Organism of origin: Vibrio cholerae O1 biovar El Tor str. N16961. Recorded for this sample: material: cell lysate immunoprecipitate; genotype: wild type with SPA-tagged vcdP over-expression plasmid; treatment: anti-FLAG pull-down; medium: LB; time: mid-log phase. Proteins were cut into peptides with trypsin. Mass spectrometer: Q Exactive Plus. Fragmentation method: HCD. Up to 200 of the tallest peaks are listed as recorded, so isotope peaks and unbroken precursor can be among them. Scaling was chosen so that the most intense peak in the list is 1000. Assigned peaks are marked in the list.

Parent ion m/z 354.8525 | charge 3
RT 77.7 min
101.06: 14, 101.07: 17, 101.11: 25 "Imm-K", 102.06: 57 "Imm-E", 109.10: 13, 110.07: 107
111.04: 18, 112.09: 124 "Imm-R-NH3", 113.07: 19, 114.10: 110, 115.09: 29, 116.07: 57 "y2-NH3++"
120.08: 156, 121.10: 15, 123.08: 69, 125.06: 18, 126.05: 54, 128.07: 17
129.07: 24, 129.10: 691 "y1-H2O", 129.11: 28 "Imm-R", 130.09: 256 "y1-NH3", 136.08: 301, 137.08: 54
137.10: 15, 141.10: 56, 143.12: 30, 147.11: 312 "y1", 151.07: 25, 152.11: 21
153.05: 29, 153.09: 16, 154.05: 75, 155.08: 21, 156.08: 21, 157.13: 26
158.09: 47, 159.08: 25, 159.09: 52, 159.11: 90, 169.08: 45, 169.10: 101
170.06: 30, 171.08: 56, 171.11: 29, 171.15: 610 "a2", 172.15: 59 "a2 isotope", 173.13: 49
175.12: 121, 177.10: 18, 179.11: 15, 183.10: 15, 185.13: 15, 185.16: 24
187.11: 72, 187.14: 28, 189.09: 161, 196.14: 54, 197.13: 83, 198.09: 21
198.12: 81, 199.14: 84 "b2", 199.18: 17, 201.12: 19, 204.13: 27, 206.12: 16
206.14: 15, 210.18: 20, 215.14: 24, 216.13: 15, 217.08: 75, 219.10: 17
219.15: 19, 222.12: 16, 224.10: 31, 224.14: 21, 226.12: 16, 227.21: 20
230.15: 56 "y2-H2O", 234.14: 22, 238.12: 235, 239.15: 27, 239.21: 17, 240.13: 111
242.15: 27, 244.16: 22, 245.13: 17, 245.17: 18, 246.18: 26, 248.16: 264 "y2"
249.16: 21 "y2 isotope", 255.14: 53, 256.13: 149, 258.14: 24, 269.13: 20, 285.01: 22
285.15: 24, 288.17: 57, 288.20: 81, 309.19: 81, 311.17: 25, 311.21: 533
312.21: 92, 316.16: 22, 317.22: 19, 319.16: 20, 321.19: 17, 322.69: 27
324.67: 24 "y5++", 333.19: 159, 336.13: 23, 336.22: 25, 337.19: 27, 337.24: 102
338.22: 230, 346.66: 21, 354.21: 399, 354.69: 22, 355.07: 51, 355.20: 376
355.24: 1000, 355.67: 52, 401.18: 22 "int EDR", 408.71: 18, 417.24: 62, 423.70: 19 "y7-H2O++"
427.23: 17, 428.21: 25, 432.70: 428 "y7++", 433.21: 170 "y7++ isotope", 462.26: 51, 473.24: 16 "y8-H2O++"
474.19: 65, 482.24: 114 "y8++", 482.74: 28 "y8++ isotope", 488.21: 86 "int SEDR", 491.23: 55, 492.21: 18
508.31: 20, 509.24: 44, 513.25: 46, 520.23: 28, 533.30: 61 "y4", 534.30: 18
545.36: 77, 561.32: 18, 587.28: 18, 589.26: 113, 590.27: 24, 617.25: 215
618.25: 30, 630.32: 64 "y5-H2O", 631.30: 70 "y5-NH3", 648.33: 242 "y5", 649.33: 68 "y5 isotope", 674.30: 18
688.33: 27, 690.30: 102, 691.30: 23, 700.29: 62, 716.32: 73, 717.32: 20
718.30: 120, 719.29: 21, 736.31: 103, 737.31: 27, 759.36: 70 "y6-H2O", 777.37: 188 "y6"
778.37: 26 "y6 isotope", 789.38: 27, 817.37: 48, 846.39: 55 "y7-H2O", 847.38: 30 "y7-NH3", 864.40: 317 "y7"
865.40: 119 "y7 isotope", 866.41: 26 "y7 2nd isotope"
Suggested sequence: VVSEDRETK [99%]
Calculated mass: 1061.5353 Da
Backbone bonds with an ion: 7 of 8
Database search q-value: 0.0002
From protein: CRM domain-containing protein (VC_0635, Q9KU88)
Location: 51-59
Taxon: Vibrio cholerae